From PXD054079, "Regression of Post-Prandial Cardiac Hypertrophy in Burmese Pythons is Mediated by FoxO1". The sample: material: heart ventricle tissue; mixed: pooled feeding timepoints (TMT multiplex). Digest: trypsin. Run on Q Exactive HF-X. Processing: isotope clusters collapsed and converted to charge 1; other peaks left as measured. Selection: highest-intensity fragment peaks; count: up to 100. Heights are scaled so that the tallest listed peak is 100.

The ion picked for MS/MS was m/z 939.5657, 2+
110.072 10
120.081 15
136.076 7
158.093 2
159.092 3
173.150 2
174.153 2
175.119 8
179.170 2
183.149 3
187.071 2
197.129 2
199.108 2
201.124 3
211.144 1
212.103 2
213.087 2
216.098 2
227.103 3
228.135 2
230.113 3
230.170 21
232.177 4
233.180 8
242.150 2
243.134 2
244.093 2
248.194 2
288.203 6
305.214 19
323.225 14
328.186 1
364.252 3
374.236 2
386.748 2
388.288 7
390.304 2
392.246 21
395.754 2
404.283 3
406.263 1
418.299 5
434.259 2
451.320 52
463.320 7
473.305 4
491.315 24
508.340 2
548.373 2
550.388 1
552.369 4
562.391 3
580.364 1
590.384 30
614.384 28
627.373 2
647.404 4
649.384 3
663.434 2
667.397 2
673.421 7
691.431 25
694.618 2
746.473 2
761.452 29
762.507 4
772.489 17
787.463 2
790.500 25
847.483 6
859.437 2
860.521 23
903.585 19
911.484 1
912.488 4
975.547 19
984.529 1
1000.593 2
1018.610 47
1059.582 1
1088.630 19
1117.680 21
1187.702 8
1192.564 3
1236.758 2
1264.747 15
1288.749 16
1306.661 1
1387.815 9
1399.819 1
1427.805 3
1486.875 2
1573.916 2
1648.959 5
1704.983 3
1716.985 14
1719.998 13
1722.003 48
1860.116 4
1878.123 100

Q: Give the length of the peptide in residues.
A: 11 residues.

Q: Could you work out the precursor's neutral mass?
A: 1877.117 Da [(m/z − 1.00728) × 2].

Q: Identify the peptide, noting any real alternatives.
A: [+304.2071]-SVVTVIDVFYK[+304.2071] (99%)

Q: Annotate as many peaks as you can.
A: Imm-F 120.081 | Imm-Y 136.076 | internal-VT 201.124 | cleaved tag 305.214 | internal-VID 328.186 | a1 364.252 | b1 392.246 | y1 451.320 | a2 463.320 | b2-H2O 473.305 | b2 491.315 | a3 562.391 | b3 590.384 | y2 614.384 | a4 663.434 | b4-H2O 673.421 | b4 691.431 | y3 761.452 | a5 762.507 | b5-H2O 772.489 | b5 790.500 | y4 860.521 | b6 903.585 | y5 975.547 | b7-H2O 1000.593 | b7 1018.610 | y6 1088.630 | b8 1117.680 | y7 1187.702 | a9 1236.758 | b9 1264.747 | y8 1288.749 | y9 1387.815 | a10 1399.819 | b10 1427.805 | y10 1486.875 | prec 1878.123

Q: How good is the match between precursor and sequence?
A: The error is +0.5 ppm relative to the theoretical m/z of 939.5652.

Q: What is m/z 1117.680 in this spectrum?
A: What appears at m/z 1117.680 is b8, namely the first 8 residues (SVVTVIDV), charge 1+.

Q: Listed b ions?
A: b1, b2, b3, b4, b5, b6, b7, b8, b9 and b10.